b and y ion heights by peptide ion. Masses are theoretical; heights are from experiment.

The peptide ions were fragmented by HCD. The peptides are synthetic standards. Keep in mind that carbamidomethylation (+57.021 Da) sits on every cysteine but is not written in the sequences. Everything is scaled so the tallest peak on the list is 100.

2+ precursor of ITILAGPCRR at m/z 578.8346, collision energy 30
[175.119 100] = y1
[215.139 64] = b2
[323.166 8] = y5++
[328.223 39] = b3
[358.685 6] = y6++
[415.227 26] = y7++
[441.307 9] = b4
[471.769 53] = y8++
[522.293 92] = y9++
[588.303 6] = y4
[645.325 35] = y5
[716.362 33] = y6
[829.446 21] = y7
[942.530 7] = y8
[982.550 23] = b9

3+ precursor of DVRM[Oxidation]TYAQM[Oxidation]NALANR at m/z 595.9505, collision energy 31
[175.119 15] = y1
[215.103 3] = b2
[237.145 1] = y4++
[259.623 1] = b4++
[289.162 14] = y2
[310.147 6] = b5++
[360.199 58] = y3
[371.204 7] = b3
[391.679 8] = b6++
[403.203 7] = y7++
[427.197 13] = b7++
[467.232 4] = y8++
[473.283 100] = y4
[491.227 11] = b8++
[518.239 4] = b4
[544.320 45] = y5
[564.744 13] = b9++
[619.287 25] = b5
[621.766 4] = b10++
[657.284 14] = b11++
[658.363 67] = y6
[782.350 34] = b6
[786.375 2] = y13++
[805.398 25] = y7
[853.387 38] = b7
[933.457 6] = y8
[981.446 21] = b8
[1004.494 4] = y9
[1128.481 2] = b9

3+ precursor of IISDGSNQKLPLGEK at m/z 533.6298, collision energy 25
[147.113 1] = y1
[227.175 9] = b2
[314.207 1] = b3
[333.177 1] = y3
[513.801 1] = y9++
[543.314 4] = y5
[585.828 8] = y11++
[643.341 5] = y12++
[656.398 1] = y6
[686.857 100] = y13++
[743.399 21] = y14++
[784.493 1] = y7
[943.484 1] = b9